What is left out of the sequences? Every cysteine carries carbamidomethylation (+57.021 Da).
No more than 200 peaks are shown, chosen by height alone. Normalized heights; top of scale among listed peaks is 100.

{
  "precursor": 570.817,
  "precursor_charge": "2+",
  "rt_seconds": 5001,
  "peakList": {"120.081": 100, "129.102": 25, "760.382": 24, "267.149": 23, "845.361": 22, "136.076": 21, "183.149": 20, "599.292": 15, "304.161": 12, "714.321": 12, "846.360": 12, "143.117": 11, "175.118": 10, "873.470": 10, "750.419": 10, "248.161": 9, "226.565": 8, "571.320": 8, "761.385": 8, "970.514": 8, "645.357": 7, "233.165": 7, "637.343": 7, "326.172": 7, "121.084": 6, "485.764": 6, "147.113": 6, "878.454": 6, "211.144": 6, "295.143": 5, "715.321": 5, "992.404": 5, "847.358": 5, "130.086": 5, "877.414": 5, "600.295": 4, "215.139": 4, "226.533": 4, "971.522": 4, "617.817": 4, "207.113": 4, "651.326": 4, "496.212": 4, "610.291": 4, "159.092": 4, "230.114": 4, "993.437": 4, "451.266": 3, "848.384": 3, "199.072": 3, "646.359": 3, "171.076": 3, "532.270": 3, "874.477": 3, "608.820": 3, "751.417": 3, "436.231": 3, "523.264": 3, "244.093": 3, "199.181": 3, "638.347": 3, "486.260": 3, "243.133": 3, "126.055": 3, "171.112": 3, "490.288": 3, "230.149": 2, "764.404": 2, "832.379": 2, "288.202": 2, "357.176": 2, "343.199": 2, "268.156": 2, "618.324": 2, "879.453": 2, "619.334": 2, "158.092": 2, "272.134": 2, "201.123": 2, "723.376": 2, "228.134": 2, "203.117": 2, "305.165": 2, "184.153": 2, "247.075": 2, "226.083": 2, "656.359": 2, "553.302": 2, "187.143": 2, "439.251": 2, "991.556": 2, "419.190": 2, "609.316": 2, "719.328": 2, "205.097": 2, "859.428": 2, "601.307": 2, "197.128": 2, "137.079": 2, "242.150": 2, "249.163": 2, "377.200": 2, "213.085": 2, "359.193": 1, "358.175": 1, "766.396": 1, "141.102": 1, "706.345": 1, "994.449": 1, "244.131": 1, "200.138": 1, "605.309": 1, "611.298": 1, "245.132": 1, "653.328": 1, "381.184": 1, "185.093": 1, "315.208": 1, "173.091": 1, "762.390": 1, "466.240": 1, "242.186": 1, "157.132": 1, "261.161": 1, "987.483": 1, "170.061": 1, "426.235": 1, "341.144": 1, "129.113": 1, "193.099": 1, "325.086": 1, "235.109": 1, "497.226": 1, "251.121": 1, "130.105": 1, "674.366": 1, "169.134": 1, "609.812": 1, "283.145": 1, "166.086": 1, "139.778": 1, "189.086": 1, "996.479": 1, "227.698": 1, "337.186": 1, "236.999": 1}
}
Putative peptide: GLPIDLLDER [90%]; alternatively GLPLDLLDER [10%]
Formula: C50H85N13O17
Calculated monoisotopic mass: 1139.6186 Da
Share of listed intensity explained: 18%
Backbone bonds with an ion: 8 of 9
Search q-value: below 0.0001
Source protein: Phosphoglycerate dehydrogenase-like oxidoreductase (Ferpe_0822, H9UBP5)
Protein positions: 76-85
Measured neutral mass: 1139.619 Da
Specificity: one end was not made by the enzyme
Stretches of unproven order: G1-L2
Peak annotations (best match): {"129.113": "R immonium", "143.117": "a2", "158.092": "y1-NH3", "171.112": "b2", "175.118": "y1", "304.161": "y2", "305.165": "y2 iso1", "419.190": "y3", "485.764": "y8^2", "532.270": "y4", "645.357": "y5", "646.359": "y5 iso1", "760.382": "y6", "761.385": "y6 iso1", "762.390": "y6 iso2", "873.470": "y7", "874.477": "y7 iso1", "970.514": "y8", "971.522": "y8 iso1"}

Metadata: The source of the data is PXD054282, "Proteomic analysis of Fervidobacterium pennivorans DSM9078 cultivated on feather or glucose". Sampled organism(s): Fervidobacterium pennivorans DSM 9078. Conditions of this sample: strain: DSM 9078; genome: CP003260. Proteins were subjected to digestion with trypsin. Spectra were acquired on Orbitrap Exploris 480.